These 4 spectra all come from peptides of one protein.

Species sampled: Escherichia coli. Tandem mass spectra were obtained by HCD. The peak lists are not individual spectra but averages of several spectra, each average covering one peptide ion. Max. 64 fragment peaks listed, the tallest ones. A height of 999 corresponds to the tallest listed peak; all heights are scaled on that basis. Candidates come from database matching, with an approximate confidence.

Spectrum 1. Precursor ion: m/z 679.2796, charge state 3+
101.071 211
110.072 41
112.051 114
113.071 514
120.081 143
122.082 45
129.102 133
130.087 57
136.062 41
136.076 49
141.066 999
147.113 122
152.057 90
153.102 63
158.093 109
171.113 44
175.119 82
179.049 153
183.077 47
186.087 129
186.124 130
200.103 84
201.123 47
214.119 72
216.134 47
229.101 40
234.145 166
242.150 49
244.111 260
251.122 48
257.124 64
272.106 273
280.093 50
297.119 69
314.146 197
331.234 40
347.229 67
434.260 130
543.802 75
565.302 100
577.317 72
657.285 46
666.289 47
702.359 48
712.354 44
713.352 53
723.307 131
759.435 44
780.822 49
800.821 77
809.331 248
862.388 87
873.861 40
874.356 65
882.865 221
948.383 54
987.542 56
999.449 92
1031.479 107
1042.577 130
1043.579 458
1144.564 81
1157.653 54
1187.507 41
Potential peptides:
#1 (+43.01)-PMFGDNGSGMHC(+57.02)HMSLSK: confident
Fragment ions:
101.071 211 unassigned
110.072 41 immonium H
112.051 114 unassigned
113.071 514 a1
120.081 143 immonium F
122.082 45 unassigned
129.102 133 y1-H2O
130.087 57 y1-NH3
136.062 41 unassigned
136.076 49 unassigned
141.066 999 b1
147.113 122 y1
152.057 90 unassigned
153.102 63 unassigned
158.093 109 unassigned
171.113 44 unassigned
175.119 82 unassigned
179.049 153 unassigned
183.077 47 unassigned
186.087 129 unassigned
186.124 130 unassigned
200.103 84 unassigned
201.123 47 internal SL
214.119 72 unassigned
216.134 47 y2-H2O
229.101 40 unassigned
234.145 166 y2
242.150 49 unassigned
244.111 260 a2
251.122 48 unassigned
257.124 64 unassigned
272.106 273 b2
280.093 50 unassigned
297.119 69 unassigned
314.146 197 unassigned
331.234 40 unassigned
347.229 67 y3
434.260 130 y4
543.802 75 unassigned
565.302 100 y5
577.317 72 unassigned
657.285 46 y12-H2O(2+)
666.289 47 y12(2+)
702.359 48 y6
712.354 44 unassigned
713.352 53 unassigned
723.307 131 y13(2+)
759.435 44 unassigned
780.822 49 y14(2+)
800.821 77 y15-NH3(2+)
809.331 248 y15(2+)
862.388 87 y7
873.861 40 y16-H2O(2+)
874.356 65 y16-NH3(2+)
882.865 221 y16(2+)
948.383 54 y17(2+)
987.542 56 unassigned
999.449 92 y8
1031.479 107 unassigned
1042.577 130 unassigned
1043.579 458 unassigned
1144.564 81 unassigned
1157.653 54 unassigned
1187.507 41 y10

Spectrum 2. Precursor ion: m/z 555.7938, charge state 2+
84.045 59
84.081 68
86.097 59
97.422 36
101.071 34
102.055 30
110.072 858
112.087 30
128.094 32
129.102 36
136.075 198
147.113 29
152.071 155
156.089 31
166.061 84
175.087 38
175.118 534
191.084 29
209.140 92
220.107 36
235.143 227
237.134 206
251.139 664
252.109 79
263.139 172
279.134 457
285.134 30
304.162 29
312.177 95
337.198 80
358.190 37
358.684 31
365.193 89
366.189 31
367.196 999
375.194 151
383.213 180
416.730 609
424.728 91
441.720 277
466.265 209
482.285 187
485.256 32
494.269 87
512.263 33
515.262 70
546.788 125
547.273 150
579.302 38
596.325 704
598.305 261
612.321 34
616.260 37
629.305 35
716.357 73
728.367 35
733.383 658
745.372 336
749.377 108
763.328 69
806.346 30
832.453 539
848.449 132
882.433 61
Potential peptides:
#1 Y(+15.99)VVHNVAHR: confident
Fragment ions:
84.045 59 unassigned
84.081 68 unassigned
86.097 59 unassigned
97.422 36 unassigned
101.071 34 unassigned
102.055 30 unassigned
110.072 858 immonium H
112.087 30 immonium R-NH3
128.094 32 unassigned
129.102 36 unassigned
136.075 198 immonium Y
147.113 29 unassigned
152.071 155 a1
156.089 31 unassigned
166.061 84 unassigned
175.087 38 unassigned
175.118 534 y1
191.084 29 unassigned
209.140 92 internal VH-CO
220.107 36 unassigned
235.143 227 unassigned
237.134 206 internal VH
251.139 664 a2
252.109 79 internal HN
263.139 172 unassigned
279.134 457 b2
285.134 30 unassigned
304.162 29 unassigned
312.177 95 y2
337.198 80 unassigned
358.190 37 unassigned
358.684 31 y6-NH3(2+)
365.193 89 unassigned
366.189 31 y3-NH3
367.196 999 y6(2+)
375.194 151 unassigned
383.213 180 y3
416.730 609 y7(2+)
424.728 91 unassigned
441.720 277 unassigned
466.265 209 y8(2+)
482.285 187 y4
485.256 32 unassigned
494.269 87 unassigned
512.263 33 unassigned
515.262 70 b4
546.788 125 precursor-H2O(2+)
547.273 150 unassigned
579.302 38 y5-NH3
596.325 704 y5
598.305 261 unassigned
612.321 34 unassigned
616.260 37 unassigned
629.305 35 b5
716.357 73 y6-NH3
728.367 35 b6
733.383 658 y6
745.372 336 unassigned
749.377 108 unassigned
763.328 69 unassigned
806.346 30 unassigned
832.453 539 y7
848.449 132 unassigned
882.433 61 unassigned

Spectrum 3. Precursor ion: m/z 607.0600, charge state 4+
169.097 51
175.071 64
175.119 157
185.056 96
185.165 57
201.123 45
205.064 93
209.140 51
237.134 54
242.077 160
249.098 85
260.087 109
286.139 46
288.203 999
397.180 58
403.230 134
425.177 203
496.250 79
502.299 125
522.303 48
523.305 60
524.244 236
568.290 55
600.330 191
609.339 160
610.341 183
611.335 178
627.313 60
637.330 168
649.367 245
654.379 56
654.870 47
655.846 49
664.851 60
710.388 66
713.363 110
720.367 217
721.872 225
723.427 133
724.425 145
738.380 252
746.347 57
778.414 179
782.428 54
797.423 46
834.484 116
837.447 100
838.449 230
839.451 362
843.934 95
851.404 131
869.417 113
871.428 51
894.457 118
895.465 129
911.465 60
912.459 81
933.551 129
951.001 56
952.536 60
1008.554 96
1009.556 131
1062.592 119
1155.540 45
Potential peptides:
#1 SAEHVLTMLNEHEVK(+58.01)FVDLR: confident
Fragment ions:
169.097 51 unassigned
175.071 64 unassigned
175.119 157 y1
185.056 96 unassigned
185.165 57 unassigned
201.123 45 unassigned
205.064 93 unassigned
209.140 51 unassigned
237.134 54 unassigned
242.077 160 unassigned
249.098 85 unassigned
260.087 109 unassigned
286.139 46 unassigned
288.203 999 y2
397.180 58 a4
403.230 134 y3
425.177 203 b4
496.250 79 a5
502.299 125 y4
522.303 48 unassigned
523.305 60 unassigned
524.244 236 b5
568.290 55 unassigned
600.330 191 unassigned
609.339 160 a6
610.341 183 unassigned
611.335 178 unassigned
627.313 60 unassigned
637.330 168 b6
649.367 245 y5
654.379 56 unassigned
654.870 47 unassigned
655.846 49 unassigned
664.851 60 unassigned
710.388 66 a7
713.363 110 unassigned
720.367 217 b7-H2O
721.872 225 unassigned
723.427 133 unassigned
724.425 145 unassigned
738.380 252 b7
746.347 57 b13(2+)
778.414 179 unassigned
782.428 54 unassigned
797.423 46 unassigned
834.484 116 unassigned
837.447 100 unassigned
838.449 230 unassigned
839.451 362 unassigned
843.934 95 unassigned
851.404 131 b8-H2O
869.417 113 b8
871.428 51 unassigned
894.457 118 unassigned
895.465 129 unassigned
911.465 60 unassigned
912.459 81 unassigned
933.551 129 unassigned
951.001 56 unassigned
952.536 60 unassigned
1008.554 96 unassigned
1009.556 131 unassigned
1062.592 119 unassigned
1155.540 45 unassigned

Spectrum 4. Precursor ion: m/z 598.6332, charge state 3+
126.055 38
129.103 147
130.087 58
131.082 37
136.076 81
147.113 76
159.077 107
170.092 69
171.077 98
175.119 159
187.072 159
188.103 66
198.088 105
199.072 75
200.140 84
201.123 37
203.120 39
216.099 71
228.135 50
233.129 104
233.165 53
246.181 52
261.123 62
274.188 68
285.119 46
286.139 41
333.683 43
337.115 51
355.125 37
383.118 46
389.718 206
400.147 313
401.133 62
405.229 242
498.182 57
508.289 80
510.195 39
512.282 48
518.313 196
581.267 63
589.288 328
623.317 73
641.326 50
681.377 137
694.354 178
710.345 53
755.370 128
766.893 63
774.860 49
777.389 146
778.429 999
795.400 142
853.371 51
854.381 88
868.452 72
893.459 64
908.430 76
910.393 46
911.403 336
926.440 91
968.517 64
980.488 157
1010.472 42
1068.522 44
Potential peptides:
#1 S(+57.02)AEHVLTMLNEHEVK: confident
Fragment ions:
126.055 38 unassigned
129.103 147 y1-H2O
130.087 58 y1-NH3
131.082 37 unassigned
136.076 81 unassigned
147.113 76 y1
159.077 107 unassigned
170.092 69 unassigned
171.077 98 unassigned
175.119 159 unassigned
187.072 159 unassigned
188.103 66 a2
198.088 105 b2-H2O
199.072 75 unassigned
200.140 84 unassigned
201.123 37 unassigned
203.120 39 unassigned
216.099 71 b2
228.135 50 unassigned
233.129 104 unassigned
233.165 53 unassigned
246.181 52 y2
261.123 62 unassigned
274.188 68 unassigned
285.119 46 unassigned
286.139 41 unassigned
333.683 43 unassigned
337.115 51 unassigned
355.125 37 unassigned
383.118 46 unassigned
389.718 206 unassigned
400.147 313 unassigned
401.133 62 unassigned
405.229 242 unassigned
498.182 57 unassigned
508.289 80 unassigned
510.195 39 internal NEHE
512.282 48 y4
518.313 196 unassigned
581.267 63 b5
589.288 328 unassigned
623.317 73 y5-H2O
641.326 50 y5
681.377 137 unassigned
694.354 178 b6
710.345 53 b12(2+)
755.370 128 y6
766.893 63 unassigned
774.860 49 b13(2+)
777.389 146 b7-H2O
778.429 999 unassigned
795.400 142 b7
853.371 51 unassigned
854.381 88 unassigned
868.452 72 y7
893.459 64 unassigned
908.430 76 b8-H2O
910.393 46 unassigned
911.403 336 unassigned
926.440 91 b8
968.517 64 unassigned
980.488 157 unassigned
1010.472 42 unassigned
1068.522 44 unassigned

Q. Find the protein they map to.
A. Glutamine synthetase (glnA, P0A9C5).

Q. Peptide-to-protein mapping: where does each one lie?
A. SAEHVLTMLNEHEVK (2-16), SAEHVLTMLNEHEVKFVDLR (2-21), YVVHNVAHR (241-249), PMFGDNGSGMHCHMSLSK (260-277).

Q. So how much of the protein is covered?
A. Of the 469 residues in the protein, the peptides cover 47, or 10%.